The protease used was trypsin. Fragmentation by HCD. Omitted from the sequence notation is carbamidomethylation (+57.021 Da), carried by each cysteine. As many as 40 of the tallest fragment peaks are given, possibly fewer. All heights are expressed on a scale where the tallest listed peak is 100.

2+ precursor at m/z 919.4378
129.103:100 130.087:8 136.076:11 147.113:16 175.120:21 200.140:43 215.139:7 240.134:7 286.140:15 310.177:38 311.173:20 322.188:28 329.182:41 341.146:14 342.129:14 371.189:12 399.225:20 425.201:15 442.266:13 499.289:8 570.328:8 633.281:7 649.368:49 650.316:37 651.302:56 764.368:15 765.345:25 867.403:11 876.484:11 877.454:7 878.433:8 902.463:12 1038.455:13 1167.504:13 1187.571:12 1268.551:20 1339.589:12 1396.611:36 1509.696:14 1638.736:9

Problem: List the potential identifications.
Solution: AKELGATECINPQ[Deamidated]DYK
Confidence: strong, 95%

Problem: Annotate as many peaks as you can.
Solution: 129.103 = y1-18; 651.302 = y5; 200.140 = b2; 329.182 = b3; 310.177 = y2; 1396.611 = y12; 765.345 = y6; 1268.551 = y10; 311.173 = b3-18; 147.113 = y1; 425.201 = y3; 1509.696 = y13; 342.129 = PQ[Deamidated]D internal; 341.146 = NPQ[Deamidated] internal; 442.266 = b4; 1038.455 = y8; 1167.504 = y9; 1339.589 = y11; 1187.571 = b11; 136.076 = imm Y; 1638.736 = y14; 499.289 = b5; 570.328 = b6; 130.087 = y1-17; 878.433 = y7

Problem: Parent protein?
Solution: Alcohol dehydrogenase 1A (ADH1A, P07327), residues 233 to 248; the same sequence is also encoded elsewhere (other genes: 2).

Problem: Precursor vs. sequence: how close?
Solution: That is an error of +2.5 ppm, since the calculated m/z is 919.4355.

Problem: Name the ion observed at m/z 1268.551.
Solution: At m/z 1268.551: y10, corresponding to the last 10 residues (TECINPQDYK), charge 1+.